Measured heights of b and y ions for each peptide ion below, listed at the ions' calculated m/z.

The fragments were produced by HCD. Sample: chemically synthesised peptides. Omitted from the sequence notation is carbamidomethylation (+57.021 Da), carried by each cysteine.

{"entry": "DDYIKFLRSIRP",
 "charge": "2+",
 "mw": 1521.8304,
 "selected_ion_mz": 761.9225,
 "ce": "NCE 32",
 "masses": [116.071, 231.061, 272.172, 371.240, 385.256, 394.124, 444.774, 472.288, 507.209, 508.822, 565.364, 646.896, 704.409],
 "heights": [37, 16, 8, 3, 4, 38, 4, 13, 5, 10, 6, 100, 53],
 "label": ["y1", "b2", "y2", "y6++", "y3", "b3", "y7++", "y4", "b4", "y8++", "y9++", "y10++", "y11++"]}

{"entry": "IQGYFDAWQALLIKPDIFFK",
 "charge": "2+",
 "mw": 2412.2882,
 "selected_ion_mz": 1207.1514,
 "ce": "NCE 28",
 "masses": [147.113, 242.150, 294.181, 299.171, 441.250, 462.235, 554.334, 609.303, 724.330, 766.413, 795.367, 845.490, 894.508, 903.003, 976.538, 981.446, 1007.592, 1058.069, 1086.580, 1109.505, 1120.677, 1150.609, 1180.542, 1233.760, 1293.626, 1304.798, 1406.710, 1432.856, 1519.794, 1618.936, 1689.973, 1805.000],
 "heights": [7, 18, 17, 18, 24, 8, 29, 7, 12, 100, 13, 10, 94, 7, 10, 11, 45, 7, 27, 11, 47, 8, 19, 34, 20, 45, 10, 21, 9, 14, 9, 2],
 "label": ["y1", "b2", "y2", "b3", "y3", "b4", "y4", "b5", "b6", "y6", "b7", "y14++", "y7", "y15++", "y16++", "b8", "y8", "y17++", "y18++", "b9", "y9", "y19++", "b10", "y10", "b11", "y11", "b12", "y12", "b13", "y13", "y14", "y15"]}

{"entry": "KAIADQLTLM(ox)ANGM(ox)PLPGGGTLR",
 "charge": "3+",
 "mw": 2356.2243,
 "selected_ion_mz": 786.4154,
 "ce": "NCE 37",
 "masses": [175.119, 200.139, 288.203, 313.223, 329.188, 384.261, 421.243, 499.287, 503.294, 551.302, 560.315, 627.346, 657.368, 672.353, 740.430, 770.452, 841.478, 867.505, 954.562, 1101.597],
 "heights": [14, 3, 2, 6, 15, 4, 2, 6, 4, 3, 12, 4, 100, 8, 8, 5, 8, 82, 9, 3],
 "label": ["y1", "b2", "y2", "b3", "y7++", "b4", "b8++", "b5", "y5", "b10++", "y6", "b6", "y7", "b13++", "b7", "y8", "b8", "y9", "b9", "b10"]}

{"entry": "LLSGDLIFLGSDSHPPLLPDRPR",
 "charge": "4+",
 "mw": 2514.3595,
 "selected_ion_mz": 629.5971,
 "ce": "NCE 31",
 "masses": [175.119, 214.640, 227.175, 272.172, 314.207, 320.680, 354.214, 371.229, 377.222, 428.273, 428.911, 482.290, 486.256, 496.264, 515.271, 530.817, 552.965, 599.340, 599.346, 601.988, 639.683, 640.353, 642.862, 677.378, 700.376, 712.424, 715.720, 728.378, 734.727, 743.892, 753.437, 763.738, 772.402, 801.432, 828.944, 902.479, 959.021, 1015.563, 1060.626, 1101.587],
 "heights": [4, 3, 60, 3, 35, 4, 1, 4, 1, 11, 2, 5, 25, 2, 11, 39, 13, 10, 10, 26, 10, 10, 23, 3, 7, 1, 2, 3, 3, 13, 3, 10, 94, 4, 54, 100, 26, 3, 3, 2],
 "label": ["y1", "y3++", "b2", "y2", "b3", "y5++", "y9+++", "b4", "y6++", "y3", "y11+++", "y8++", "b5", "y13+++", "y14+++", "y9++", "y15+++", "b6", "y10++", "y16+++", "y17+++", "y5", "y11++", "y18+++", "y12++", "b7", "y19+++", "b14++", "y20+++", "y13++", "y6", "y21+++", "y14++", "y22+++", "y15++", "y16++", "y17++", "y18++", "y9", "y20++"]}

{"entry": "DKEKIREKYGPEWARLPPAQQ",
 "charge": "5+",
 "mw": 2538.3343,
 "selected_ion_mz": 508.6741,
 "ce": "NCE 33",
 "masses": [147.076, 244.129, 275.135, 373.172, 448.914, 450.251, 491.928, 501.267, 514.298, 577.634, 595.830, 624.341, 629.667, 667.362, 680.366, 699.713, 732.064, 737.388, 755.743],
 "heights": [100, 12, 1, 5, 3, 2, 4, 54, 12, 2, 5, 15, 47, 94, 3, 23, 10, 3, 30],
 "label": ["y1", "b2", "y2", "b3", "b11+++", "b7++", "b12+++", "b4", "b8++", "b14+++", "b9++", "b10++", "b15+++", "b16+++", "y17+++", "b17+++", "b18+++", "b12++", "b19+++"]}

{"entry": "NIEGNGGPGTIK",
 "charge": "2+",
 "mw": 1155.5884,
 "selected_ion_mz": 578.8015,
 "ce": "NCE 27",
 "masses": [147.113, 228.134, 260.197, 357.177, 361.245, 414.198, 465.238, 515.319, 521.780, 528.241, 572.340, 629.362, 743.405, 800.426, 929.469, 1010.490, 1042.553],
 "heights": [5, 31, 4, 10, 1, 1, 2, 6, 3, 1, 4, 10, 8, 47, 100, 1, 1],
 "label": ["y1", "b2", "y2", "b3", "y3", "b4", "y10++", "y5", "y11++", "b5", "y6", "y7", "y8", "y9", "y10", "b11", "y11"]}

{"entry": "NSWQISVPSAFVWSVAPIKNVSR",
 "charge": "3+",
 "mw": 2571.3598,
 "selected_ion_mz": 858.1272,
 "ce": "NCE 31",
 "masses": [159.092, 175.119, 202.082, 262.151, 388.162, 475.262, 516.220, 535.819, 603.357, 628.859, 629.304, 678.393, 751.928, 787.446, 813.494, 830.962, 879.489, 884.531, 929.023, 972.539, 983.600, 1029.081, 1070.632, 1093.110, 1256.711, 1355.779, 1502.848, 1757.970],
 "heights": [53, 5, 7, 2, 31, 6, 17, 1, 2, 5, 6, 3, 4, 5, 26, 2, 100, 25, 14, 40, 10, 23, 22, 8, 29, 9, 6, 5],
 "label": ["immonium W", "y1", "b2", "y2", "b3", "y4", "b4", "y10++", "y5", "y11++", "b5", "y12++", "y13++", "y14++", "y7", "y15++", "y16++", "y8", "y17++", "y18++", "y9", "y19++", "y10", "y20++", "y11", "y12", "y13", "y16"]}